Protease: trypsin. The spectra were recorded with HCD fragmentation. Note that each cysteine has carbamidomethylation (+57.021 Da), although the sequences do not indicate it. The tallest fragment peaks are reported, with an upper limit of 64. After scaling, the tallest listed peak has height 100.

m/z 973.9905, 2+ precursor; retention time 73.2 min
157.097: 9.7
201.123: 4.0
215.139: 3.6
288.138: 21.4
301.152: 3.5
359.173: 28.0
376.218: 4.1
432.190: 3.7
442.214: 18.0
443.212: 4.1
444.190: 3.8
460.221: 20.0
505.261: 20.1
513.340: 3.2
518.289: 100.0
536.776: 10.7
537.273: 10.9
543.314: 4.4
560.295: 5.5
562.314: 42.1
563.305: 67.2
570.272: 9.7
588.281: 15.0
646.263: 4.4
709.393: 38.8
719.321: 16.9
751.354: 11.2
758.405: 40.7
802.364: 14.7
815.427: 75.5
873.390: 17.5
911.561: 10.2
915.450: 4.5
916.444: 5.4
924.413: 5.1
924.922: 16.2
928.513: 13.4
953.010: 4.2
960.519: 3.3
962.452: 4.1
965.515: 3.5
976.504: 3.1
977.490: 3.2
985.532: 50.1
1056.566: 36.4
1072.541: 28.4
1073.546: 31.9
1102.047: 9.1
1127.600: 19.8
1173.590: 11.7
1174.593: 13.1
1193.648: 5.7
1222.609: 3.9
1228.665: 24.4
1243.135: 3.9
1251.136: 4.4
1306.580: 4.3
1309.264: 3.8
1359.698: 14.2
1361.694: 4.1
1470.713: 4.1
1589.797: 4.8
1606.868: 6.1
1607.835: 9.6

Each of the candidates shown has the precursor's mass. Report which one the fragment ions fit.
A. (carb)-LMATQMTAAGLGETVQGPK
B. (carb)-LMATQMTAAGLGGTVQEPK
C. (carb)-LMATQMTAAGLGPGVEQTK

C, that is, (carb)-LMATQMTAAGLGPGVEQTK. b and y ions matched: 15 for A, 15 for B and 17 for C.

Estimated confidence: high, 99%
Peak assignments:
157.10	b1
288.14	b2
301.15	internal-ATQ
359.17	b3
376.22	y3
432.19	internal-MATQ
442.21	b4-H2O
460.22	b4
505.26	y4
570.27	b5-H2O
588.28	b5
719.32	b6
758.41	y7
802.36	b7-H2O
815.43	y8
873.39	b8-H2O
928.51	y9
962.45	b9
985.53	y10
1056.57	y11
1127.60	y12
1228.67	y13
1359.70	y14
1470.71	y15-NH3